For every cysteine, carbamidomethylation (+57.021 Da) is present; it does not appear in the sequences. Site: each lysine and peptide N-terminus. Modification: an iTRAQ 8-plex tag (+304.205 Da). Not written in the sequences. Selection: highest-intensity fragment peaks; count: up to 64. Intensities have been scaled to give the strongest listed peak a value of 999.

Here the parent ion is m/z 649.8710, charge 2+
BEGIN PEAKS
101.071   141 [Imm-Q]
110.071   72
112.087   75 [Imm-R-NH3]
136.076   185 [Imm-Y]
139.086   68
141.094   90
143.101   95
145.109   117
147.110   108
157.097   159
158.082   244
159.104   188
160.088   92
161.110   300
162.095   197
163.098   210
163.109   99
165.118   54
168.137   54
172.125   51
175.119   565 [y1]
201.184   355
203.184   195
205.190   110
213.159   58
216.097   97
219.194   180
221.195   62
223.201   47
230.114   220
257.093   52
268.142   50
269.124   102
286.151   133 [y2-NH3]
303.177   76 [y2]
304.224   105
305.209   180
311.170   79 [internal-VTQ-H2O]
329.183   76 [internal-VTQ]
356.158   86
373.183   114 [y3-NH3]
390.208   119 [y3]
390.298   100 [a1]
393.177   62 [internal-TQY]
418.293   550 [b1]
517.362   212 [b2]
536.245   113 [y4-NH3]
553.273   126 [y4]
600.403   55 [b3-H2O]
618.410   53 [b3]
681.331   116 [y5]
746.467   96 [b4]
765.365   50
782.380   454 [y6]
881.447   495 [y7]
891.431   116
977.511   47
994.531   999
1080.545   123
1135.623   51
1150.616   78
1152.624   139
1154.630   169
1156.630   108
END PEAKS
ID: LVTQYSQR (prob. 99%)
Modifications: only the fixed ones; Molecular formula: C50[13C]7H95N16[15N]O17; Share of listed intensity explained: 40%; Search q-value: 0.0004; Protein: Gamma-coat protein (PTTT1_LOCUS44945, A0A8J9T4H5); Protein positions: 227-234; Precursor neutral mass: 1297.727 Da; Residues whose order the peaks leave open: none

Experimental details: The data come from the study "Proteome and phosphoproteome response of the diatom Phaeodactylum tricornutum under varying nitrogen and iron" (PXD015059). The sample is from Phaeodactylum tricornutum. Experimental condition: material: cells. Digestion protease: trypsin. Note that the instrument was LTQ Orbitrap Velos.